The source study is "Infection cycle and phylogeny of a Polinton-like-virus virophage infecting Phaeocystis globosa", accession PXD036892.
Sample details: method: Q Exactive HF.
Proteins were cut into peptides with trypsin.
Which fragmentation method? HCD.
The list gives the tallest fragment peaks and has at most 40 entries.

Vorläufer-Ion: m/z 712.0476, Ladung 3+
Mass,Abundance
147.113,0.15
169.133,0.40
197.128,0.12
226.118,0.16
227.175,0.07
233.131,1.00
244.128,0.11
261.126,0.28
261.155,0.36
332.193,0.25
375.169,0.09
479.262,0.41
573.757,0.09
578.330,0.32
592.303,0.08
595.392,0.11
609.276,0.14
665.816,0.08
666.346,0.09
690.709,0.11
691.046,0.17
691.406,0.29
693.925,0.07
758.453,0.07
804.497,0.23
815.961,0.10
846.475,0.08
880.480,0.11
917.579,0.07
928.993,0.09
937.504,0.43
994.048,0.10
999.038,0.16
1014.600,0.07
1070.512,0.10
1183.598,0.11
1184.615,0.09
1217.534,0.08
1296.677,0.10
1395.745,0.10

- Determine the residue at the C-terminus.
  Lysine (K)

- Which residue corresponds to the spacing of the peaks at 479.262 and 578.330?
  The gap amounts to 99.068; the matching residue is valine (V) at residue mass 99.068.

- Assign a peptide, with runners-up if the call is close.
  1. M(ox)LNEDELREAILLVFANK (0.99)

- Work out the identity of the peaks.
  - 147.113: y1
- 197.128: b2-CH4SO
- 227.175: int(IL)
- 233.131: a2
- 244.128: y2-NH3
- 261.126: b2
- 261.155: y2
- 332.193: y3
- 375.169: b3
- 479.262: y4
- 573.757: b9++
- 578.330: y5
- 609.276: b10++
- 665.816: b11++
- 690.709: prec-CH4SO+++
- 691.046: prec-CH4SO+++ M+1
- 691.406: y6
- 693.925: y12++
- 758.453: y13++
- 804.497: y7
- 815.961: y14++
- 880.480: y15++
- 917.579: y8
- 994.048: y17++
- 1217.534: b10

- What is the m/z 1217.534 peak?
  At m/z 1217.534: b10, corresponding to the first 10 residues (MLNEDELREA), charge 1+.

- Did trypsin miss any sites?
  The sequence shows 1: after R8.